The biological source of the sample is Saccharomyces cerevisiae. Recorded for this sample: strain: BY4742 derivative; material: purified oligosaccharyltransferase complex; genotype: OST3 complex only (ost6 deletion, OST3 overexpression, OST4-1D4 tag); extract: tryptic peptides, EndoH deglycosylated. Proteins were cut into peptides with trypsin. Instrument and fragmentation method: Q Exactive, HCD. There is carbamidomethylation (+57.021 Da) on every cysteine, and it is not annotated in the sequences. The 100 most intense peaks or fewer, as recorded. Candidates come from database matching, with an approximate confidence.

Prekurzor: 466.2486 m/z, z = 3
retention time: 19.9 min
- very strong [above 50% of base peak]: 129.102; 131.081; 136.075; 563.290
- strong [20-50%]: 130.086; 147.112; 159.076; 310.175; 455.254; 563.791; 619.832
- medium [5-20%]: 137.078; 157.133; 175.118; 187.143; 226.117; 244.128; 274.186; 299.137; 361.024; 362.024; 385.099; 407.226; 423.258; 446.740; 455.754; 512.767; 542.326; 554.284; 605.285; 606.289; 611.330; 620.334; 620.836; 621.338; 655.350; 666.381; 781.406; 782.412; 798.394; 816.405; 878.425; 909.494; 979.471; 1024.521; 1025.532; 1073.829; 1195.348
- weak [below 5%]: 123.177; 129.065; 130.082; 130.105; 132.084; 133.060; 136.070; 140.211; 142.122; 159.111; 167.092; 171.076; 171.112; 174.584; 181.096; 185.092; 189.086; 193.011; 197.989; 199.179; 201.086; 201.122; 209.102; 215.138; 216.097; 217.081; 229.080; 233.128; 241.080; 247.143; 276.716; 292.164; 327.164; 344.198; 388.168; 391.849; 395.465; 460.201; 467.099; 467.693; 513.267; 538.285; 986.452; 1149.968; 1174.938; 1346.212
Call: SAITDKDKDLYK, probability 99%
Elemental formula: C61H101N15O22
Cleavages seen: 11 of 11
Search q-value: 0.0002
Protein: Suppressor of lethality of KEX2 GAS1 double null mutant protein 1 (SKG1, P36169)
Fragment assignments:
129.10 y_1-H2O+
130.09 y_1-NH3+
130.11 y_1-H2O+ iso1
131.08 a_2+
132.08 a_2+ iso1
136.08 immonium Y
137.08 immonium Y iso1
147.11 y_1+
159.08 b_2+
187.14 int(IT-CO)
189.09 int(TD-CO)
215.14 int(IT)
217.08 int(TD)
244.13 int(DK)
292.16 y_2-H2O+
310.18 y_2+
423.26 y_3+
446.74 y_7-NH3++
455.25 y_7++
455.75 y_7++ iso1
460.20 int(TDKD)
512.77 y_8++
513.27 y_8++ iso1
538.29 y_4+
554.28 y_9-H2O++
563.29 y_9++
563.79 y_9++ iso1
619.83 y_10++
620.33 y_10++ iso1
620.84 y_10++ iso2
621.34 y_10++ iso3
655.35 y_11++
666.38 y_5+
781.41 y_6+
782.41 y_6+ iso1
909.49 y_7+
1024.52 y_8+
1025.53 y_8+ iso1